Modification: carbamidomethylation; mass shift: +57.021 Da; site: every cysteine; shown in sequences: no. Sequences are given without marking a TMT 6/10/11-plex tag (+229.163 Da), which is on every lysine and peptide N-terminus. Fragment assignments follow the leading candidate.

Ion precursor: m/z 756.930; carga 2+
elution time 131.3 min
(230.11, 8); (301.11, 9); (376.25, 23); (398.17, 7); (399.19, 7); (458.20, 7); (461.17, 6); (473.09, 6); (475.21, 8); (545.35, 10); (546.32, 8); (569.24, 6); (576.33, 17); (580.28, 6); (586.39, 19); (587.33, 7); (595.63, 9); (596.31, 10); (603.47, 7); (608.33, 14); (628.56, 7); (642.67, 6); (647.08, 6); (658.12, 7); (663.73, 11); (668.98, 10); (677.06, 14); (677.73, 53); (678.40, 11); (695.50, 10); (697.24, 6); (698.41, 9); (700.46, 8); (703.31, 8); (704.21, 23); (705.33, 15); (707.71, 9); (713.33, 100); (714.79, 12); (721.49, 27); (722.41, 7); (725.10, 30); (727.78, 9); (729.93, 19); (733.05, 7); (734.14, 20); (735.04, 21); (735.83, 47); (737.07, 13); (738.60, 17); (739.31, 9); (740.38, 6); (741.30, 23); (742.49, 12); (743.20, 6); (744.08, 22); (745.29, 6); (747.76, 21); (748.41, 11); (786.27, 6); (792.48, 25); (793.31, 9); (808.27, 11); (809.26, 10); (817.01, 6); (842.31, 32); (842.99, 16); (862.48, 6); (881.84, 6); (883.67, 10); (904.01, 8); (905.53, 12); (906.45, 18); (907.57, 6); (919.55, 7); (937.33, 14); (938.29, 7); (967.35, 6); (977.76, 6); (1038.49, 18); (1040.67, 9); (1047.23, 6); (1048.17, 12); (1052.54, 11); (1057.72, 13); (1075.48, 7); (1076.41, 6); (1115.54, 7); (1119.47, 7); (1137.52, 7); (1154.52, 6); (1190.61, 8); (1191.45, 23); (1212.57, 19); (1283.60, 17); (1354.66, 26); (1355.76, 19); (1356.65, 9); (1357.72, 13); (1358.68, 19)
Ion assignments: 301.11 b1, 376.25 y1, 458.20 y2-NH3, 461.17 b2, 475.21 y2, 576.33 y3, 580.28 a3, 608.33 b3, 703.31 b4-H2O, 721.49 b4, 722.41 b4 iso1, 747.76 precursor-H2O(2+), 792.48 y5, 793.31 y5 iso1, 808.27 b5, 905.53 y6, 919.55 b6-H2O, 937.33 b6, 938.29 b6 iso1, 1038.49 b7, 1052.54 y7, 1119.47 b8-H2O, 1137.52 b8, 1212.57 y8
Plausible peptides: {"ACFLSETVK": "99%"}
PTMs: only the fixed ones | Formula: C62[13C]8H115N13[15N]2O19S | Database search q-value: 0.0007 | From protein: L-2-hydroxyglutarate dehydrogenase, mitochondrial (L2hgdh, Q91YP0) | Taxon: Mus musculus | Neutral mass: 1511.845 Da | Order not shown by the fragments: none

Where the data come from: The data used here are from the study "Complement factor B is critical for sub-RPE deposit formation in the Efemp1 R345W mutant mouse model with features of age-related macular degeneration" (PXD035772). The analysed material came from Mus musculus. Digestion was done with trypsin. The instrument was Orbitrap Fusion Lumos, and the fragmentation method was CID. Fragment tolerance: 0.5 m/z.